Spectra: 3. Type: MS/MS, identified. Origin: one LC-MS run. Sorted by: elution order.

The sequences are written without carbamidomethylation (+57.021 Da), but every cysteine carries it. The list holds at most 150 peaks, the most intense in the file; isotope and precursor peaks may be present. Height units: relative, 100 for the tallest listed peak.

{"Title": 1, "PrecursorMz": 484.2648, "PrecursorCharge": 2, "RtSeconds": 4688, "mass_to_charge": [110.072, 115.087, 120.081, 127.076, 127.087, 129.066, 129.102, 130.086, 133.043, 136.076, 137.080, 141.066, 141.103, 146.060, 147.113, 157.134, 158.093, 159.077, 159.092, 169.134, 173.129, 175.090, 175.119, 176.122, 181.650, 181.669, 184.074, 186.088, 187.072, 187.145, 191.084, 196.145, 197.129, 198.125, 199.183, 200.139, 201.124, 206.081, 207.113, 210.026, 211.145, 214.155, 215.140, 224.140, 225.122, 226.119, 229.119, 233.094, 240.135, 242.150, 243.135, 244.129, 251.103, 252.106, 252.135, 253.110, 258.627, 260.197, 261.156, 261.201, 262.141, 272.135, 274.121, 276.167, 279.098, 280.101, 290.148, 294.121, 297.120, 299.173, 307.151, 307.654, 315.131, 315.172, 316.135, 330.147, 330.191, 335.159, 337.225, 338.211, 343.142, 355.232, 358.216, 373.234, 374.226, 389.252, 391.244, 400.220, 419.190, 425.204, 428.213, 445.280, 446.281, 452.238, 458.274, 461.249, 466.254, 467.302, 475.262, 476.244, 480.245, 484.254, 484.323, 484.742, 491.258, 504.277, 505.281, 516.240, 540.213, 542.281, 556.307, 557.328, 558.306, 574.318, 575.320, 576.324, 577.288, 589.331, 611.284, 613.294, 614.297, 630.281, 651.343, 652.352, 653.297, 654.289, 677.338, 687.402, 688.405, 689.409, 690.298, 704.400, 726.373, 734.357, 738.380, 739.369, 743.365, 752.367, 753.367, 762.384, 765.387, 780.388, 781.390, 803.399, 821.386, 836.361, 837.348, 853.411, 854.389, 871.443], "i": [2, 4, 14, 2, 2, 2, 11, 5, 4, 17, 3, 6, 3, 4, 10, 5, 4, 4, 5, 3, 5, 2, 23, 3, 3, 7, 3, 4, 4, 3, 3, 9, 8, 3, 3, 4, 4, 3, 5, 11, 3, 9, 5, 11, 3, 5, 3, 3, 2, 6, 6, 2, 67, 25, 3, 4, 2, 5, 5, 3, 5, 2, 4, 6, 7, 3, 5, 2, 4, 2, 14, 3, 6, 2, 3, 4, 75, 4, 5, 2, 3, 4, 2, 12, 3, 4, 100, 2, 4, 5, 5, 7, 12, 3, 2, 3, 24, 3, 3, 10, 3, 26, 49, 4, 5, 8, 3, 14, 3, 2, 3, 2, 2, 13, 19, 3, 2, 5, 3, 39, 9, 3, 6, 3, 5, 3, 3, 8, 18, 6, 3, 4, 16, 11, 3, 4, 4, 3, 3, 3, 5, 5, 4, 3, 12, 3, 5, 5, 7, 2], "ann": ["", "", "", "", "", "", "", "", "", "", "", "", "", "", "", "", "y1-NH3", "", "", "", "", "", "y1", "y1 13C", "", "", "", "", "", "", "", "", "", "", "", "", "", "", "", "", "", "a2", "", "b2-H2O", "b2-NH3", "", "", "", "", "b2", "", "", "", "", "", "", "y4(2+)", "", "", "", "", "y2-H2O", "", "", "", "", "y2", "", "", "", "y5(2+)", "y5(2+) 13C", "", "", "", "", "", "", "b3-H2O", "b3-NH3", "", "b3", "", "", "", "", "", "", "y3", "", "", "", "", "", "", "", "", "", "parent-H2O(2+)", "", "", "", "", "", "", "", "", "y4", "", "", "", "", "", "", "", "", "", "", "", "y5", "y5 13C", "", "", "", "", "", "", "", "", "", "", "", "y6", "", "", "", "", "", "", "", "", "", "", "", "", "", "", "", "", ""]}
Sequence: QLLPPEDR (prob. 0.99)
Intensity explained: 16%; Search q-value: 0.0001; Taxon: Mycobacterium tuberculosis
Probable co-eluting peptide: ADEFDITR/2 at m/z 483.73, with b2 187.072, y2 276.167, y3 389.252, y4 504.277, y5 651.343, y6 780.388

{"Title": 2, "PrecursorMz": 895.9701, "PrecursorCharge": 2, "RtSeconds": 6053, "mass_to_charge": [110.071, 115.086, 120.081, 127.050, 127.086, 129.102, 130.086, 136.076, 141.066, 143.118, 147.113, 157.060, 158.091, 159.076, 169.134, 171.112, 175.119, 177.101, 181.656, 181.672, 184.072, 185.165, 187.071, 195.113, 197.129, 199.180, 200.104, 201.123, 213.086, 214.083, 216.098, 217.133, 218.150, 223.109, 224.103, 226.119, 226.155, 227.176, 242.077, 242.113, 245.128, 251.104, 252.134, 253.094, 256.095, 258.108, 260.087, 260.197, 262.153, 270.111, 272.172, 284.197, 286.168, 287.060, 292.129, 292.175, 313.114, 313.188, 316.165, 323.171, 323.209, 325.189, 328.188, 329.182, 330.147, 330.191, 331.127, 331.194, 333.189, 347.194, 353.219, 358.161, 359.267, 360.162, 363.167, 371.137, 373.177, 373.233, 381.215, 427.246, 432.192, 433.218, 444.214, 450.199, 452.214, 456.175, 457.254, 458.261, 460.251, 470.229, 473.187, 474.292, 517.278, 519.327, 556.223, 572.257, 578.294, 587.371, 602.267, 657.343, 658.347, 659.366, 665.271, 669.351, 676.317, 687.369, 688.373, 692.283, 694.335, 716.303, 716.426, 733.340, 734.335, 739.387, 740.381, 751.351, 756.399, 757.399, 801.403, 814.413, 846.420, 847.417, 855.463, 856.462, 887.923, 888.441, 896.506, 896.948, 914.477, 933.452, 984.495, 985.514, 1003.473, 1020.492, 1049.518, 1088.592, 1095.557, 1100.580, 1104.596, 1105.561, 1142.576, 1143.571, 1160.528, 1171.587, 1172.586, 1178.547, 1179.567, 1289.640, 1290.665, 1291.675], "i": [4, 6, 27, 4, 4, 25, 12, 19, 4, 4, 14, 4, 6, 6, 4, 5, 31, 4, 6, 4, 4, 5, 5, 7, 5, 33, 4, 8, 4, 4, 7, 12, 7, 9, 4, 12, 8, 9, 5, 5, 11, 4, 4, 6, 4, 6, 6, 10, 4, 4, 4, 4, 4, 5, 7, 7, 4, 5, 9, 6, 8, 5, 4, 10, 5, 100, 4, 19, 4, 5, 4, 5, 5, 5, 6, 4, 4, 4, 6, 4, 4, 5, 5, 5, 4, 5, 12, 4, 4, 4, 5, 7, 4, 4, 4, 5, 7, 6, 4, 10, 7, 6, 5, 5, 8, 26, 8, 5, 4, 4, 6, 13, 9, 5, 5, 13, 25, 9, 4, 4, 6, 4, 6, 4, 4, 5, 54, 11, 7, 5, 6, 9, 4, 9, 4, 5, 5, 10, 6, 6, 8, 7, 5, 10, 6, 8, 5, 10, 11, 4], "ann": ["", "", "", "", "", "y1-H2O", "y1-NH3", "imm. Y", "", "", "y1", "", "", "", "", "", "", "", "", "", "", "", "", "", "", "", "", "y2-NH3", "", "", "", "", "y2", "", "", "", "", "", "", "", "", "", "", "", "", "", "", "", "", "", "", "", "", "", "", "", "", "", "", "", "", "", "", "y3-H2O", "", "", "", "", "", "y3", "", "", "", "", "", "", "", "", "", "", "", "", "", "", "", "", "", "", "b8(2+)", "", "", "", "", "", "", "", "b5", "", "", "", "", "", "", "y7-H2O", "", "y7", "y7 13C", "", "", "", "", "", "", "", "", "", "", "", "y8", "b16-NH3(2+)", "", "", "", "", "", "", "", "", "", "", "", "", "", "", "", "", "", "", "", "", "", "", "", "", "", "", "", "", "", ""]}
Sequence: KSYQAILDANPGSVEAK (prob. 0.90)
Intensity explained: 13%; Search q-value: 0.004; Taxon: Mycobacterium tuberculosis

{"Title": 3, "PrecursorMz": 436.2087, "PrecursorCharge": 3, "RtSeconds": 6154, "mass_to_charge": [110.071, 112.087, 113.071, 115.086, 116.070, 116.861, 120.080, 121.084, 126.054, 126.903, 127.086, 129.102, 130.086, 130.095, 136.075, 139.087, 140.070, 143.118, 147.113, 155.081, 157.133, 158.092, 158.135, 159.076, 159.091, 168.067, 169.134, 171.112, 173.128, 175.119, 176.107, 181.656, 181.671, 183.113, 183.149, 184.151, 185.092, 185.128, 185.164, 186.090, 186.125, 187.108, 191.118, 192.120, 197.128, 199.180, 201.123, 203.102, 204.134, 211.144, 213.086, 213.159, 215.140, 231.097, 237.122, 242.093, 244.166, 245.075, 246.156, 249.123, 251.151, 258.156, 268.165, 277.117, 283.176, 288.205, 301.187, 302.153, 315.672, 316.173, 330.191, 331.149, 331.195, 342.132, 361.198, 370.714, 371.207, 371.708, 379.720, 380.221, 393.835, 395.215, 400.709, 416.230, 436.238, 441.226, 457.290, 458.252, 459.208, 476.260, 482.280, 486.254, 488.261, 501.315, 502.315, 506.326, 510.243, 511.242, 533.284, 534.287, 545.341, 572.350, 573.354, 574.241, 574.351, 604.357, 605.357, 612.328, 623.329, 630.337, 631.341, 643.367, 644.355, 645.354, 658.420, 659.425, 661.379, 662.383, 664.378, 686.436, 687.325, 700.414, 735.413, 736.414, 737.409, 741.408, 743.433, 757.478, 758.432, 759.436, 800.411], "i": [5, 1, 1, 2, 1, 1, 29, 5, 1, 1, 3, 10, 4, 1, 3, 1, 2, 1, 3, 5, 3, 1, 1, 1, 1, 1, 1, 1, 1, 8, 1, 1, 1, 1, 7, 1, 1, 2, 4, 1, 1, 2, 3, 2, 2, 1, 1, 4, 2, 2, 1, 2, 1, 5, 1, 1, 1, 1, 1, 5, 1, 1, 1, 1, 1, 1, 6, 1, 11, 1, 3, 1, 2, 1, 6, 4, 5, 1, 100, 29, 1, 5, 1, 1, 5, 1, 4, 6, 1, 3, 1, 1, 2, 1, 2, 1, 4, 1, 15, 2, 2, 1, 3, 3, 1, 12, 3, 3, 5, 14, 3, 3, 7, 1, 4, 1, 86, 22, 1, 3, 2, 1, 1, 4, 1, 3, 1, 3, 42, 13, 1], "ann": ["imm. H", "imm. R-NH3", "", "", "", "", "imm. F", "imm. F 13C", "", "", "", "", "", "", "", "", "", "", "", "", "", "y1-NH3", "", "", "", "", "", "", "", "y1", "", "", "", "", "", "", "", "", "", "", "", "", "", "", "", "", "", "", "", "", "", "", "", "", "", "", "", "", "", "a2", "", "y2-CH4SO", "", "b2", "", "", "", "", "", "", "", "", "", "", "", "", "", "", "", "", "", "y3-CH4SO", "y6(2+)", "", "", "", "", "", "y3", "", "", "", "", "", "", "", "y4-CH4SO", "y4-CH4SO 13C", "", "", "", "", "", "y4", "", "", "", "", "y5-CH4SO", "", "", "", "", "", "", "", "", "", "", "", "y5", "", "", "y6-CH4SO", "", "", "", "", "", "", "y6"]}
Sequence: FETELLDHM[Oxidation]R (prob. 0.90)
Intensity explained: 13%; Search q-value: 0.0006; Taxon: Mycobacterium tuberculosis
Probable co-eluting peptide: LPGFRPGK/2 at m/z 436.26, with y1 147.113, y2 204.134, b2 211.144, b3 268.165, y3 301.187, y4 457.290, y5 604.357, y6 661.379, y7 758.432

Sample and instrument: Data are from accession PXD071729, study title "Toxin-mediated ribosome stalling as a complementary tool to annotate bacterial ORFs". Sample source (organism): Mycobacterium tuberculosis H37Rv. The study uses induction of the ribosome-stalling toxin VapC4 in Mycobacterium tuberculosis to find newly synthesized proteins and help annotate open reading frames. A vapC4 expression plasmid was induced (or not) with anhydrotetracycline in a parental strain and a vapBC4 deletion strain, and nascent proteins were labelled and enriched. Enzyme: trypsin. Spectra from Orbitrap Eclipse.